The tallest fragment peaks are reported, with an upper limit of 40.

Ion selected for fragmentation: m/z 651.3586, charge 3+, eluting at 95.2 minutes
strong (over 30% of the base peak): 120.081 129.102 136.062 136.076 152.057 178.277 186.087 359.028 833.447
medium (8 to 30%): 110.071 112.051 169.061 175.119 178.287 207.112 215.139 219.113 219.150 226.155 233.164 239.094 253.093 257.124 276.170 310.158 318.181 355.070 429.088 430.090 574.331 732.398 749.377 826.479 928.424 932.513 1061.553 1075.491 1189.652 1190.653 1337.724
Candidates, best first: {"GQAFVIFKEVTSATNALR": "99%"}
Formula: C88H142N24O26
Share of listed intensity explained: 29%
Backbone bonds with an ion: 9 of 17
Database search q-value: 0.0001
Protein's organism: Mus musculus
Precursor neutral mass: 1951.054 Da
Order not fixed by the main ion series: G1-Q2, F4-F7, S12-A13, T14-L17
Peak annotations:
175.119 → y1
574.331 → y5
732.398 → y7
833.447 → y8
932.513 → y9
1061.553 → y10
1189.652 → y11
186.087 → b2
257.124 → b3
169.061 → b2-NH3
318.181 → AFV internal
120.081 → imm. F

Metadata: Species of origin: Mus musculus. Proximity labelling (BioID with BioSITe peptide enrichment) in mouse fibroblasts maps proteins at the nuclear lamina and lamin-associated domains (LADs). Cells expressing BirA-m6A-tracer with DD-Dam-LMNB1 were grown with or without shield-1 ligand, and compared with LAP2β-BioID and BirA-m6A-tracer-only controls. Proteins were subjected to digestion with trypsin. The fragmentation method was HCD, and the measurements were made on LTQ Orbitrap.